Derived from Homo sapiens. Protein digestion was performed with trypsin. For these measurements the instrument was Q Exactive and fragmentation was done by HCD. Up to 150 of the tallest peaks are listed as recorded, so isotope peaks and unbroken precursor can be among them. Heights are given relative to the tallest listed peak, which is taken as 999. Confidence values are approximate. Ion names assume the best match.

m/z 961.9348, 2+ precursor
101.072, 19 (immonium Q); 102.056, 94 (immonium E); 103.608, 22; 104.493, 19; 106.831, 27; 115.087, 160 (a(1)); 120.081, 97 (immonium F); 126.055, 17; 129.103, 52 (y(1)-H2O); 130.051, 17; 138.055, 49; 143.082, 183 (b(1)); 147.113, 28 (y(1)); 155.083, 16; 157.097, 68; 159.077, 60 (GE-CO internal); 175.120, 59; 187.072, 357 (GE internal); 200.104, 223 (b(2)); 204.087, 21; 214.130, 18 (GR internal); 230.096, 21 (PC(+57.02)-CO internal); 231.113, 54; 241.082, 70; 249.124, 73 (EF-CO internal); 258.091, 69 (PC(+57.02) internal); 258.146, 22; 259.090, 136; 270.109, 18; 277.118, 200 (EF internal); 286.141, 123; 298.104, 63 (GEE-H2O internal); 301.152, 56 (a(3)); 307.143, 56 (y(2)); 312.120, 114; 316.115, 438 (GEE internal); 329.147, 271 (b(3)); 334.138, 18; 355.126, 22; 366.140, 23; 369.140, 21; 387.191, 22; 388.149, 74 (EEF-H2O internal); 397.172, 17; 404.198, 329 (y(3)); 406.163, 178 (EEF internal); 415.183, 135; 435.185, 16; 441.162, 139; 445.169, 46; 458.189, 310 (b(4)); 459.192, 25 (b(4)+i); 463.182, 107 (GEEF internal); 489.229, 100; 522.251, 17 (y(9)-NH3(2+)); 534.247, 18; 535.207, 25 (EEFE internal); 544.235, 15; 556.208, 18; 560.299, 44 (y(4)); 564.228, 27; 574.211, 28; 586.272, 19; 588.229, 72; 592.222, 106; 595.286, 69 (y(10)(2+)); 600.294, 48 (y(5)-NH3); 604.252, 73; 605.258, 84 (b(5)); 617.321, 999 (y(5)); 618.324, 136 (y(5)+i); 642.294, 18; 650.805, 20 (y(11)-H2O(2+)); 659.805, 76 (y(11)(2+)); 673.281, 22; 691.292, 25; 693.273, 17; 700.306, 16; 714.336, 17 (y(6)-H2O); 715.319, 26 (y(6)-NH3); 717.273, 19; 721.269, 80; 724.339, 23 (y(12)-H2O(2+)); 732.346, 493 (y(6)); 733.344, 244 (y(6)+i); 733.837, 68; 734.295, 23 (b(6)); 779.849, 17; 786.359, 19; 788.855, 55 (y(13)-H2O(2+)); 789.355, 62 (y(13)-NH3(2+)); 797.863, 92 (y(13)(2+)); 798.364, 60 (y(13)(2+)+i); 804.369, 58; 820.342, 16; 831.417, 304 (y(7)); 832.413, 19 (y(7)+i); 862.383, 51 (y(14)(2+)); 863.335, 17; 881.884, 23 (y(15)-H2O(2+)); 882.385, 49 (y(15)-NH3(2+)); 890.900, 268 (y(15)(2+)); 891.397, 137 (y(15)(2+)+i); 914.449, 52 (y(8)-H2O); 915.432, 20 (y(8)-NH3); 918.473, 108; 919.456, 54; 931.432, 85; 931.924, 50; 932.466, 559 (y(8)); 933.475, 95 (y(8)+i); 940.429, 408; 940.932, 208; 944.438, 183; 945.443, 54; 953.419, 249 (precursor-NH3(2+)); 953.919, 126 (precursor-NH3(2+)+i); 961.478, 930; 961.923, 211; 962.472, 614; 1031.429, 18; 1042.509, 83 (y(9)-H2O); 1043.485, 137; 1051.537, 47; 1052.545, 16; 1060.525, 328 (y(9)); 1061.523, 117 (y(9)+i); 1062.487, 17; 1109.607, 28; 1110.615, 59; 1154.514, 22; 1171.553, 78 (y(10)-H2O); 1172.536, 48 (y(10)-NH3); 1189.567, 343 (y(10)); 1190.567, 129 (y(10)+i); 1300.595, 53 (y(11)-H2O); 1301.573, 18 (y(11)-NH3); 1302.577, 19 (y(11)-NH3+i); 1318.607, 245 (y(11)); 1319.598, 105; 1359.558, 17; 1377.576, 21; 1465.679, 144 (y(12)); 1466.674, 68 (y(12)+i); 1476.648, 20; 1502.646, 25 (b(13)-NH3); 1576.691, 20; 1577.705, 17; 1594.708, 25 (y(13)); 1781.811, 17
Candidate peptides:
  (+43.01)-VGEEFEEQTVDGRPC(+57.02)K | moderate, 80%